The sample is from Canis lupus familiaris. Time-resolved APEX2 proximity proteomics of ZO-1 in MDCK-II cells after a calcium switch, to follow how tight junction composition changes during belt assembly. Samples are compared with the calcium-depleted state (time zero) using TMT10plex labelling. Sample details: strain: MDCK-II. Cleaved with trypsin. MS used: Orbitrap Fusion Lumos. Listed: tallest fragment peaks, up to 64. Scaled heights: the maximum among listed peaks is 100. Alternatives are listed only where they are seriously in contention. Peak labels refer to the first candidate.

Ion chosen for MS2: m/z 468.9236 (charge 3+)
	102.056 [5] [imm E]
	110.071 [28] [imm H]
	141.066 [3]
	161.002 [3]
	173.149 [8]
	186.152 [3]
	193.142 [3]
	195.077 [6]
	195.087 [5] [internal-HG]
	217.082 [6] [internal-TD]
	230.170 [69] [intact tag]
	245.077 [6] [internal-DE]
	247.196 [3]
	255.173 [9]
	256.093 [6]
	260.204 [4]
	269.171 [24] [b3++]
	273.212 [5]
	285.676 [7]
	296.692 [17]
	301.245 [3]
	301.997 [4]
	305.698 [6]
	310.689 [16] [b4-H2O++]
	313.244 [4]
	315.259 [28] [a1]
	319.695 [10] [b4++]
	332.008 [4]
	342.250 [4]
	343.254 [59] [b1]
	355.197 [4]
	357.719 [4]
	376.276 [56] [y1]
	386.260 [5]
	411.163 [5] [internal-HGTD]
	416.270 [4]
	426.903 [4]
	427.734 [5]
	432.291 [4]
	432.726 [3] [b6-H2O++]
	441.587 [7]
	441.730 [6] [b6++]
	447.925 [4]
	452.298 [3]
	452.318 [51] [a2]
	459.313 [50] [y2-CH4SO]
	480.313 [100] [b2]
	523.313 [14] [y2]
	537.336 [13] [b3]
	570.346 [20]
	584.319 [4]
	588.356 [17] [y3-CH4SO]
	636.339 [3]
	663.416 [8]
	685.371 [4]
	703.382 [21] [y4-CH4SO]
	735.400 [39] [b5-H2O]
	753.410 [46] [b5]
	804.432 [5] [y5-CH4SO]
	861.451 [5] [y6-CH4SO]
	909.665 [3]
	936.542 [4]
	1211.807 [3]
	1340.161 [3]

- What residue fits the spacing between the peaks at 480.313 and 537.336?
  The gap amounts to 57.023; the matching residue is glycine (G) at residue mass 57.021.

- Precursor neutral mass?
  1403.749 Da = 3 × (m/z − 1.00728).

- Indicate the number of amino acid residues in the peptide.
  8 amino acid residues.

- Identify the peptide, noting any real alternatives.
  (tmt)-IHGTDEM(ox)K(tmt) (secure)

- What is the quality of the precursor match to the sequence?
  The theoretical m/z is 468.9234, which gives an error of +0.4 ppm.

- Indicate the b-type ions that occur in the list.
  b1, b2, b3, b4, b5 and b6.